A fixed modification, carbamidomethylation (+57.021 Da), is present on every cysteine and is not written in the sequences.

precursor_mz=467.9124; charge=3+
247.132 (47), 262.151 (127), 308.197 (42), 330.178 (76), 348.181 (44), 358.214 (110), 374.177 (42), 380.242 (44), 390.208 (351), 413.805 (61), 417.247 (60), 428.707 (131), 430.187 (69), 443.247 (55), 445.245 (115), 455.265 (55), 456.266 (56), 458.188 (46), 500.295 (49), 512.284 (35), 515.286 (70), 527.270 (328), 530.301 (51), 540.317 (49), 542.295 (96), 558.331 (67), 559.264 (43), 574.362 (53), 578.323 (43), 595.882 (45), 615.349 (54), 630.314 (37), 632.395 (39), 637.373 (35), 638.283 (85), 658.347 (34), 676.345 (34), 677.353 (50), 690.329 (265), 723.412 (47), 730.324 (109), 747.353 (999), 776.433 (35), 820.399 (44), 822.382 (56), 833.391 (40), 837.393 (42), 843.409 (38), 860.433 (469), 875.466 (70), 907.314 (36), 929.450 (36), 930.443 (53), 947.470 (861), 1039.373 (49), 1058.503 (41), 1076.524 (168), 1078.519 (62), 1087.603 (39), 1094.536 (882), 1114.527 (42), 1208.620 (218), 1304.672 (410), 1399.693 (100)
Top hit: PPLFSLGYHQSR
Match confidence: very strong
Precursor mass error: -3.4 ppm
Intensity explained: 72%
Cleavages seen: 9 of 11
Species: Mus musculus
Measured neutral mass: 1400.715 Da
Interpreted peaks:
m/z 262.151: y2
m/z 308.197: b3
m/z 358.214: int. PLF
m/z 374.177: y6++
m/z 390.208: y3
m/z 445.245: int. PLFS
m/z 455.265: b4
m/z 527.270: y4
m/z 542.295: b5
m/z 558.331: int. PLFSL
m/z 615.349: int. PLFSLG
m/z 637.373: b6-H2O
m/z 690.329: y5
m/z 730.324: y6-NH3
m/z 747.353: y6
m/z 843.409: y7-NH3
m/z 860.433: y7
m/z 875.466: b8
m/z 929.450: y8-H2O
m/z 930.443: y8-NH3
m/z 947.470: y8
m/z 1076.524: y9-H2O
m/z 1094.536: y9
m/z 1304.672: y11

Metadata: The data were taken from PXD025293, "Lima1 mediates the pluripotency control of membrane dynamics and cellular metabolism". Organism of origin: Mus musculus. Protein digestion was performed with trypsin. MS/MS acquired on timsTOF Pro. Charge deconvolution was applied to those fragments whose charge was readable.